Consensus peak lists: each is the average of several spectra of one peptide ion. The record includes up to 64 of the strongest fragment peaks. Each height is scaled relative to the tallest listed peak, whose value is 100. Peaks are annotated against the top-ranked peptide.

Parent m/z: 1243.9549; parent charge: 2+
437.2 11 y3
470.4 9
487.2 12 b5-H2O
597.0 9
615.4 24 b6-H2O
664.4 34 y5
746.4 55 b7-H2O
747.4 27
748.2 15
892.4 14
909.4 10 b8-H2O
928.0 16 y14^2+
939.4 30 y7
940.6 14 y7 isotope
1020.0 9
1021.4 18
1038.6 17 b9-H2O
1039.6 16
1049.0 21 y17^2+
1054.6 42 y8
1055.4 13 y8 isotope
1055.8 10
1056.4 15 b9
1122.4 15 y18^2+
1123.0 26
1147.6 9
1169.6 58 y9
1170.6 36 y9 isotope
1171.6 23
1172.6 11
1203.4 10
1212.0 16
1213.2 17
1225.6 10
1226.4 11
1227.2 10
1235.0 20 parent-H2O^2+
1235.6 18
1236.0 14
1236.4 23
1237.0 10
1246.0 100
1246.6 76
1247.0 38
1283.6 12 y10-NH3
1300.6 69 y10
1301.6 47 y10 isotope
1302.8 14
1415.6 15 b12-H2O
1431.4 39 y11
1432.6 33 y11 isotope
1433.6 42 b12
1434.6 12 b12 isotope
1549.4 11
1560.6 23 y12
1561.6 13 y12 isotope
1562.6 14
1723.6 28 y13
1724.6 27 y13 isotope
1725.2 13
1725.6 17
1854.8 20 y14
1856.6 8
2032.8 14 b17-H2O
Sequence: ENFGGQMYEMMDDC(cam)DNIM(ox)DR (secure)
Modifications: carbamidomethylation on C14 and oxidation on M18 | Formula: C98H147N27O39S5 | Calculated monoisotopic mass: 2485.8953 Da | Share of listed intensity explained: 57% | Residues the ladder does not order: E1-N2, G4-Q6, C14-D15, N16-I17, M18-R20

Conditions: The biological material was derived from Danio rerio. Fragmented by CID. Fragment masses are of low resolution, good to about 0.5 m/z.